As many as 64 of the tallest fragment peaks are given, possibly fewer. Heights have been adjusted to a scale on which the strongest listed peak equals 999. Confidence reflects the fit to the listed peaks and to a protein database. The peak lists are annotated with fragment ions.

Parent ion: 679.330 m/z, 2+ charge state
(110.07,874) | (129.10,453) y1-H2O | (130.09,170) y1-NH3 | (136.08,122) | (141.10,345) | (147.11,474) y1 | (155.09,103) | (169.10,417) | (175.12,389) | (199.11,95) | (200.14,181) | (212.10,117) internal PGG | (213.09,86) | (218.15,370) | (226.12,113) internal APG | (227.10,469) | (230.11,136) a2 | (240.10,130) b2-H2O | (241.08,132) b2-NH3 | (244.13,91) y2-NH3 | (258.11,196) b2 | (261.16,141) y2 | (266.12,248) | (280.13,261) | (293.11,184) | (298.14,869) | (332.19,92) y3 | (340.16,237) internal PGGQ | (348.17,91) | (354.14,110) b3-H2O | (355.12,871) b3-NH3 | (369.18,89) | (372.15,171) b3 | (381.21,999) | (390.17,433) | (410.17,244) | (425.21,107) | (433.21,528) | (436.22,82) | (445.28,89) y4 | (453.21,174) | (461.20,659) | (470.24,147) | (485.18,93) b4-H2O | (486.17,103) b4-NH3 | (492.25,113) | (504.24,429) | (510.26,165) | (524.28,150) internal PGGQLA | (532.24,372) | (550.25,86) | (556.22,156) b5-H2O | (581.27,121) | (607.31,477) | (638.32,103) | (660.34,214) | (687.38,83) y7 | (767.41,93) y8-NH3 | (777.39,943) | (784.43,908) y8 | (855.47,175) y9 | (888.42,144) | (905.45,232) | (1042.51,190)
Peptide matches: {"QENMAPGGQLANK": 0.99}
Molecular formula: C55H92N18O20S; Matched intensity: 31%; Neutral mass: 1356.645 Da; Residues whose order the peaks leave open: Q1-E2, G7-Q9

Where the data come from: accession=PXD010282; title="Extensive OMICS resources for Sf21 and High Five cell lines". Organisms in this study: Spodoptera frugiperda and Trichoplusia ni. Experimental condition: strain: Sf21; material: cells; extract: tryptic peptides, high pH reversed-phase prefractionated; method: MaxQuant Andromeda peak list, HCD FTMS. Proteins were digested with trypsin. The peak lists were processed by MaxQuant, which moves fragments of known charge to their 1+ m/z.